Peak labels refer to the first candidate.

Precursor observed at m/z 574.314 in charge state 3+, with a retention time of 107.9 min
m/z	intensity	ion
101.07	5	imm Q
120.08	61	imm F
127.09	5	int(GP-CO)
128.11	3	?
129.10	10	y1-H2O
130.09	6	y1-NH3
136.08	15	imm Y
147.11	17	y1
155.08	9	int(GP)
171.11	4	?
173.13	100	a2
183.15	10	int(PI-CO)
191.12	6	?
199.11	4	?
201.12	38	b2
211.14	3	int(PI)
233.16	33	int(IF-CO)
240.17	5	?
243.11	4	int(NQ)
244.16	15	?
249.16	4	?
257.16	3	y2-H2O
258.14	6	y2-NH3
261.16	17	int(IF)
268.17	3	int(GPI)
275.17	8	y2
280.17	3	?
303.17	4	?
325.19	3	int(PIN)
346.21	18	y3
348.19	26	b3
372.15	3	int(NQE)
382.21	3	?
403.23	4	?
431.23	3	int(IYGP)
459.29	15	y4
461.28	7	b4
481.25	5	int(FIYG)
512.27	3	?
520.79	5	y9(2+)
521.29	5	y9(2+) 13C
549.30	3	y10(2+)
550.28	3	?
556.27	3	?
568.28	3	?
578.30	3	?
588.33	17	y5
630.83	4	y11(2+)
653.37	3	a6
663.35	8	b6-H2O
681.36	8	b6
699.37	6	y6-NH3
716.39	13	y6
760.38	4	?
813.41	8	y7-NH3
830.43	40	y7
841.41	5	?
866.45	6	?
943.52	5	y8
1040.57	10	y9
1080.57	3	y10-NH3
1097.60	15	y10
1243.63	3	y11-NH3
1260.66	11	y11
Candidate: SIFIYGPINQELAQK 99%
Mods: none | Formula: C80H125N19O23 | Monoisotopic mass: 1719.9196 Da | Share of listed intensity explained: 88% | Bond coverage: 13 of 14 | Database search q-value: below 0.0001

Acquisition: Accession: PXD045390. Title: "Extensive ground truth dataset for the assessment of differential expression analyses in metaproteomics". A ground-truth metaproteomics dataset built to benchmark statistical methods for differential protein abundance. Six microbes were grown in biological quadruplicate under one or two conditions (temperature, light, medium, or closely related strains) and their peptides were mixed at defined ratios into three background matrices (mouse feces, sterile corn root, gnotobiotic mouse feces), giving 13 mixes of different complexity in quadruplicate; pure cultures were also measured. Digestion of the proteins employed trypsin. Run on Orbitrap Exploris 480, fragmented with HCD.